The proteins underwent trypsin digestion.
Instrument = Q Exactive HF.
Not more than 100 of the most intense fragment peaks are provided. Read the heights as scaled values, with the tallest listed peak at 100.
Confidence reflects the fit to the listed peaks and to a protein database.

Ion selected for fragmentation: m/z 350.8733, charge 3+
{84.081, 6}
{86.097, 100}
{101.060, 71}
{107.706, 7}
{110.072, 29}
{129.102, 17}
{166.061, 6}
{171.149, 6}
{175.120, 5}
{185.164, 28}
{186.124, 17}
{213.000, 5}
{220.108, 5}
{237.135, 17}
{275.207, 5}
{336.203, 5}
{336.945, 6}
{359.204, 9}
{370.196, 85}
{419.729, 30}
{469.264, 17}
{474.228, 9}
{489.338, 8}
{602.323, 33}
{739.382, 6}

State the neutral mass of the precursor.
First m/z − 1.00728, then × 3: 1049.598 Da.

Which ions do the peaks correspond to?
175.12 [y1 +R]; 359.20 [y3 +SP]; 474.23 [y4 +D]; 602.32 [y5 +K]; 739.38 [y6 +H]; 370.20 [y6^2]; 419.73 [y7^2 +V]; 469.26 [y8^2 +V]; 185.16 [a2]; 237.14 [internal VH]; 336.20 [internal VVH]; 84.08 [K-NH3 immonium]; 86.10 [L/I immonium]; 110.07 [H immonium]

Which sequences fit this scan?
IVVHKDSPR, high

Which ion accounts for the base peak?
Assignment for m/z 86.097: L/I immonium, i.e. the immonium ion of leucine or isoleucine.

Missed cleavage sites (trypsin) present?
1 missed, following K5.

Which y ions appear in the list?
y1, y3, y4, y5, y6, y7 and y8.